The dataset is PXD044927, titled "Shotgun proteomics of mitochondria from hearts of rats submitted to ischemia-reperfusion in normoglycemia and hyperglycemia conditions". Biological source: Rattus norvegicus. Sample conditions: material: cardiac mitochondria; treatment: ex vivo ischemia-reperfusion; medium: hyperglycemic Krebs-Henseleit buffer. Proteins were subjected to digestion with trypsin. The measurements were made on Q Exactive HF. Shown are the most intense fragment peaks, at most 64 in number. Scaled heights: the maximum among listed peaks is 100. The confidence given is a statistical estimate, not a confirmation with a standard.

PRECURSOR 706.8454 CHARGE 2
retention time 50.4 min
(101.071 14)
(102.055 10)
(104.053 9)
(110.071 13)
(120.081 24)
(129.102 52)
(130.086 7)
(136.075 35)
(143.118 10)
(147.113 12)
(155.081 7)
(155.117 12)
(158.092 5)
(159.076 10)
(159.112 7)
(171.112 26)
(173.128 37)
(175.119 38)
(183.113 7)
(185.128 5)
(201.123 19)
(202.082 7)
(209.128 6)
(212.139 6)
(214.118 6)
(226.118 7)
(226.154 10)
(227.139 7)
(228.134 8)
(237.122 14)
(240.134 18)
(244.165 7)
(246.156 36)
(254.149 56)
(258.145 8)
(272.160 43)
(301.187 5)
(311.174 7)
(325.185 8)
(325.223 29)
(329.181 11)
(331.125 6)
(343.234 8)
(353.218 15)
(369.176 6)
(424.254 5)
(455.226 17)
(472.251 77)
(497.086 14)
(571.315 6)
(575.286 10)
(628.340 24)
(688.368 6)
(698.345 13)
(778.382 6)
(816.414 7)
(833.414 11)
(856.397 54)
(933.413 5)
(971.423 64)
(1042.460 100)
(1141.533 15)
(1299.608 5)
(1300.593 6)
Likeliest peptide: LGTVADC(nem)GVPEAR
Reliability: 0.99
Alternatives: none found
Calculated monoisotopic mass: 1411.6766 Da
Share of listed intensity explained: 63%
Cleavages seen: 11 of 12
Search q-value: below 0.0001
From protein: Succinate-semialdehyde dehydrogenase, mitochondrial (Aldh5a1, P51650)
Residues the ladder does not order: P10-E11
Peak assignments: imm. E (102.055) | a2 (143.118) | y1-NH3 (158.092) | int(GT) (159.076) | b2 (171.112) | int(TV-CO) (173.128) | y1 (175.119) | int(TV-H2O) (183.113) | int(TV) (201.123) | int(GTV-H2O) (240.134) | a3 (244.165) | y2 (246.156) | b3-H2O (254.149) | int(GTV) (258.145) | b3 (272.160) | int(GTVA) (329.181) | b4-H2O (353.218) | b5-H2O (424.254) | y4-NH3 (455.226) | y4 (472.251) | y5 (571.315) | y6 (628.340) | y7 (856.397) | y8 (971.423) | y9 (1042.460) | y10 (1141.533) | y12 (1299.608)